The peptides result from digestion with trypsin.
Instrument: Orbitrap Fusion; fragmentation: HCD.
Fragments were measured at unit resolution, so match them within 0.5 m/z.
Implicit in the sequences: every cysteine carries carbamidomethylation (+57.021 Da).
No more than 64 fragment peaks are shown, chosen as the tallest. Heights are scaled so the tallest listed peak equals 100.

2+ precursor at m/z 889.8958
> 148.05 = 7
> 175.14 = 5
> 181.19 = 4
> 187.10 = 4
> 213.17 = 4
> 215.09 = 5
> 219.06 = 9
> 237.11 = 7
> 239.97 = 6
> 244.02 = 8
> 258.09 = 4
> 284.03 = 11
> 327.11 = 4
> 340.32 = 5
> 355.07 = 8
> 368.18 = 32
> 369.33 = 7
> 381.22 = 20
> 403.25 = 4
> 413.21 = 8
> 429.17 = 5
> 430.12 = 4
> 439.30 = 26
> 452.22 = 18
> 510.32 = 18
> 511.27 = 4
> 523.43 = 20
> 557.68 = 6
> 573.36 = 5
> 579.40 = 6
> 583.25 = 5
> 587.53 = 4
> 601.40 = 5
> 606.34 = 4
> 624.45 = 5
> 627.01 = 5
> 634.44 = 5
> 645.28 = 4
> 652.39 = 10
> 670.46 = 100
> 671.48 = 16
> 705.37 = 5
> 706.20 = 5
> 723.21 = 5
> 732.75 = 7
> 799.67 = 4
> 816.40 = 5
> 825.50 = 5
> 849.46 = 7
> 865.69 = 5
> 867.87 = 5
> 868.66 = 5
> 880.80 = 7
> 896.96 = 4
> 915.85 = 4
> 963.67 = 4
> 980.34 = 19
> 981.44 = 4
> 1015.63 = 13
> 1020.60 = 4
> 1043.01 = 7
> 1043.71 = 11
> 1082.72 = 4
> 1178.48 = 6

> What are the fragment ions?
148.05 y1, 219.06 y2, 239.97 b2, 340.32 a3, 368.18 b3, 369.33 b3 isotope, 439.30 b4, 510.32 b5, 511.27 b5 isotope, 573.36 y6, 606.34 b6-H2O, 624.45 b6, 652.39 y7-H2O, 670.46 y7, 671.48 y7 isotope, 849.46 b8-H2O, 980.34 b9, 981.44 b9 isotope

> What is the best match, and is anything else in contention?
  [Gln->pyro-Glu]-QQQAANDQIEPPADAAE: 0.99

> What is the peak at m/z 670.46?
At m/z 670.46: y7, corresponding to the last 7 residues (PPADAAE), charge 1+.

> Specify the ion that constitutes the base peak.
m/z 670.46 is y7: the last 7 residues (PPADAAE), charge 1+.